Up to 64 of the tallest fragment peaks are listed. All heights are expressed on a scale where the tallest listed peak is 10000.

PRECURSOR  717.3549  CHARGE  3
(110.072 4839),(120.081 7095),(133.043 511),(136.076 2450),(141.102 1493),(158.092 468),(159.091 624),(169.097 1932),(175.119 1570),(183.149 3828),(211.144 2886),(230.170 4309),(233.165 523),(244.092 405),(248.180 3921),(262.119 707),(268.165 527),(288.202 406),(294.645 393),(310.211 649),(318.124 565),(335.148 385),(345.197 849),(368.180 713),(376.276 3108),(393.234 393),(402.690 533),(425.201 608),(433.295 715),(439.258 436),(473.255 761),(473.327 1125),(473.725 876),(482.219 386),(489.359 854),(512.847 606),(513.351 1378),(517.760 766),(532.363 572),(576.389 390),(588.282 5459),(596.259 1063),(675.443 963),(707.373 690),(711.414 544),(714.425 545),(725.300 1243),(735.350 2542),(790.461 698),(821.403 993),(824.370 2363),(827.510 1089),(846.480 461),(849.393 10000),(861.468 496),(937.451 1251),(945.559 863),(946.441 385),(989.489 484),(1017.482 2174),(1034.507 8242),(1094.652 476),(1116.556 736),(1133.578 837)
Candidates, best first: {"[TMT6plex]-DQDFNPAVPLVENFC[Carbamidomethyl]R": "confident, 99%"}
Bonds covered: 15 of 15 | Organism: Canis lupus | Residues the ladder does not order: none
Explained peaks: imm. F (120.081); imm. C(cam) (133.043); internal-PA-CO (141.102); y(1)-NH3 (158.092); internal-PA (169.097); y(1) (175.119); internal-PL-CO (183.149); internal-PL (211.144); cleaved tag (230.170); internal-QD (244.092); internal-FN (262.119); internal-PAV (268.165); internal-VPL (310.211); y(2)-NH3 (318.124); y(2) (335.148); b(1) (345.197); internal-PLVE (439.258); b(2) (473.255); y(3) (482.219); y(8)(2+) (517.760); b(3) (588.282); y(4) (596.259); y(5) (725.300); b(4) (735.350); a(5) (821.403); y(6) (824.370); b(5) (849.393); y(7) (937.451); b(6) (946.441); a(7) (989.489); b(7) (1017.482); y(8) (1034.507); b(8) (1116.556); y(9) (1133.578)

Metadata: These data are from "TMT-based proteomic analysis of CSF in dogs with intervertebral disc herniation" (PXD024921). Origin (species): Canis lupus familiaris. Sample conditions: material: cerebrospinal fluid; multiplexed groups: intervertebral disc herniation and healthy control, with pooled internal standard. For digestion, trypsin was used. The mass spectrometer was Q Exactive Plus.